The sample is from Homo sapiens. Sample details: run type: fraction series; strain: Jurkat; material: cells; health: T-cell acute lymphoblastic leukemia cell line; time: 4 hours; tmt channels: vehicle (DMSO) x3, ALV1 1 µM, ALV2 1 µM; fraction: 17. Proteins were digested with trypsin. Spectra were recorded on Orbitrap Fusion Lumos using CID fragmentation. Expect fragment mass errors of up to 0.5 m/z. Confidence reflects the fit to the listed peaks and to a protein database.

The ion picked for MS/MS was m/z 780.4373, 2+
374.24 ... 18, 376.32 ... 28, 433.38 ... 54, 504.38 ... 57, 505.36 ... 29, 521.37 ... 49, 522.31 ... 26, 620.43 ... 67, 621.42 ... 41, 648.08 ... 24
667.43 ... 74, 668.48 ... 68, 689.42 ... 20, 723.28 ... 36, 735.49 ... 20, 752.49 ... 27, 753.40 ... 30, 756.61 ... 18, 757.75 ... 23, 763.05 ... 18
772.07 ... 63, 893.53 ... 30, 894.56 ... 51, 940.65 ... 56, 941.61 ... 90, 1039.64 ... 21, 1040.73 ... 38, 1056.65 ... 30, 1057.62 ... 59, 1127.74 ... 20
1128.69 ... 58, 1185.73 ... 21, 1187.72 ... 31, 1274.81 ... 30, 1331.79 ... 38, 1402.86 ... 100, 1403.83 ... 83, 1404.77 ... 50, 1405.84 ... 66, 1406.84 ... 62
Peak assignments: y1 +K(+229.16) at 376.32, y2 +G at 433.38, y3 +A at 504.38, y4 +Y at 667.43, y6 +C(+57.02)I at 940.65, y7 +V at 1039.64, b2 +(+229.16)-GS at 374.24, b3 +F at 521.37, b4 +V at 620.43, b6 +C(+57.02)I at 893.53, b7 +Y at 1056.65, b8 +A at 1127.74, a5 at 752.49
Best candidate: (+229.16)-GSFVC(+57.02)IYAGK(+229.16) (confidence 99%)
Mods: a TMT 6/10/11-plex tag on the N-terminus, carbamidomethylation on C5 and a TMT 6/10/11-plex tag on K10
Molecular formula: C66[13C]8H116N14[15N]2O18S
Theoretical neutral mass: 1558.8583 Da
Mass error: +1.1 ppm
Share of listed intensity explained: 31%
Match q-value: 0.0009
Protein match: Histone-lysine N-methyltransferase SETDB1 (SETDB1, Q15047)
Organism: Homo sapiens
Neutral mass: 1558.860 Da
Order not fixed by the main ion series: G1-S2, C5-I6